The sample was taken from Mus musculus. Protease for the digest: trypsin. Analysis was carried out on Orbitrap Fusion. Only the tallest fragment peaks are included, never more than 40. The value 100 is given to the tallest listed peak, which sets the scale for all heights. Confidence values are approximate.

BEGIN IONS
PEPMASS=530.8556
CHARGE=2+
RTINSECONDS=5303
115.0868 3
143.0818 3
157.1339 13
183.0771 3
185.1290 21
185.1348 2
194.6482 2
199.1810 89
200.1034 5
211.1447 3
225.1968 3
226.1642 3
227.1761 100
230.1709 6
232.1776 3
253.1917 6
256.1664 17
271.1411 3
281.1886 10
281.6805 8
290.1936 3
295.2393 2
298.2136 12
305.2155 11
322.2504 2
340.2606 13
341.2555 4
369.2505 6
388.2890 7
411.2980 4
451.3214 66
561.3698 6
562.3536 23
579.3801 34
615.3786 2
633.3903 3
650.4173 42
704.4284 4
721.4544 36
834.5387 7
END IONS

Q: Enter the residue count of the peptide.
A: Its length is 7 residues.

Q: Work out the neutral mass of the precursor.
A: 1059.697 Da, i.e. (m/z − 1.00728) × 2.

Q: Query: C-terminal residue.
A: Lysine, written K.

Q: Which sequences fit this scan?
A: LLIAAQK[TMTpro]
ID confidence: 99%
Other candidates: none

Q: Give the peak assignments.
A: 451.32 is y1, 579.38 is y2, 650.42 is y3, 721.45 is y4, 834.54 is y5, 227.18 is b2, 340.26 is b3, 411.30 is b4, 561.37 is y2-H2O, 562.35 is y2-NH3, 633.39 is y3-NH3, 704.43 is y4-NH3, 322.25 is b3-H2O, 199.18 is a2, 115.09 is internal AA-CO, 143.08 is internal AA, 157.13 is internal IA-CO, 185.13 is internal IA, 200.10 is internal AQ, 256.17 is internal IAA, 271.14 is internal AAQ, 298.21 is internal LIA, 369.25 is internal LIAA, 305.22 is whole tag

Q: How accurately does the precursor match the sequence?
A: Using the theoretical m/z of 530.8561, one obtains an error of -1.0 ppm.

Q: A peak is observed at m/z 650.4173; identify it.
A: The peak at m/z 650.4173 is y3: the last 3 residues (AQK), charge 1+.